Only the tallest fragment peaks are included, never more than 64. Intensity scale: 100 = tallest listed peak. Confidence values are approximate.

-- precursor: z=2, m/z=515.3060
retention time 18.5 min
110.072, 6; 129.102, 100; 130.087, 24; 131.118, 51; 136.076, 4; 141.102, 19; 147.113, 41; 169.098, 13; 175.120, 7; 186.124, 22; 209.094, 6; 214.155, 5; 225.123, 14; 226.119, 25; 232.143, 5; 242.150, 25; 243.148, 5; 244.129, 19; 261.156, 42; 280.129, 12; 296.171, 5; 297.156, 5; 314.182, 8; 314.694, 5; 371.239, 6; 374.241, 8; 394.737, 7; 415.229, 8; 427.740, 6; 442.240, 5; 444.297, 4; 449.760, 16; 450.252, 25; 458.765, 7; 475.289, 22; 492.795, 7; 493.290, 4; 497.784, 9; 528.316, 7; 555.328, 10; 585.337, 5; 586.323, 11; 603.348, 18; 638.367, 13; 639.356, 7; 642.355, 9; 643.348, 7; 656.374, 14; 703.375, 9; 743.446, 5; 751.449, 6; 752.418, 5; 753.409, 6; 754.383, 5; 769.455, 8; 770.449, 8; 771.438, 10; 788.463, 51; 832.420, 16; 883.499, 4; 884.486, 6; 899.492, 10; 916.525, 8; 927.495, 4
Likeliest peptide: LQK(+57.02)QTLNK 90%
Error: -0.4 ppm | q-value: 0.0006 | Species: Bombyx mori
Fragment annotation:
110.072, 6 unknown; 129.102, 100 y1-18; 130.087, 24 y1-17; 131.118, 51 unknown; 136.076, 4 unknown; 141.102, 19 unknown; 147.113, 41 y1; 169.098, 13 unknown; 175.120, 7 unknown; 186.124, 22 unknown; 209.094, 6 unknown; 214.155, 5 a2; 225.123, 14 b2-17; 226.119, 25 unknown; 232.143, 5 unknown; 242.150, 25 b2; 243.148, 5 unknown; 244.129, 19 y2-17; 261.156, 42 y2; 280.129, 12 unknown; 296.171, 5 unknown; 297.156, 5 unknown; 314.182, 8 int(QK(+57.02)); 314.694, 5 unknown; 371.239, 6 unknown; 374.241, 8 y3; 394.737, 7 y6^2; 415.229, 8 int(K(+57.02)QT); 427.740, 6 unknown; 442.240, 5 int(QK(+57.02)Q); 444.297, 4 unknown; 449.760, 16 y7-18^2; 450.252, 25 y7-17^2; 458.765, 7 y7^2; 475.289, 22 y4; 492.795, 7 unknown; 493.290, 4 unknown; 497.784, 9 unknown; 528.316, 7 int(K(+57.02)QTL); 555.328, 10 b4; 585.337, 5 y5-18; 586.323, 11 y5-17; 603.348, 18 y5; 638.367, 13 b5-18; 639.356, 7 unknown; 642.355, 9 unknown; 643.348, 7 unknown; 656.374, 14 b5; 703.375, 9 unknown; 743.446, 5 unknown; 751.449, 6 b6-18; 752.418, 5 unknown; 753.409, 6 unknown; 754.383, 5 unknown; 769.455, 8 b6; 770.449, 8 y6-18; 771.438, 10 y6-17; 788.463, 51 y6; 832.420, 16 unknown; 883.499, 4 b7; 884.486, 6 unknown; 899.492, 10 y7-17; 916.525, 8 y7; 927.495, 4 unknown

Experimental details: The specimen is from Bombyx mori. Conditions of this sample: material: whole animal; time: egg, freshly laid (white); stage: egg. Digestion enzyme: trypsin. Instrument and fragmentation method: Orbitrap Exploris 480, HCD.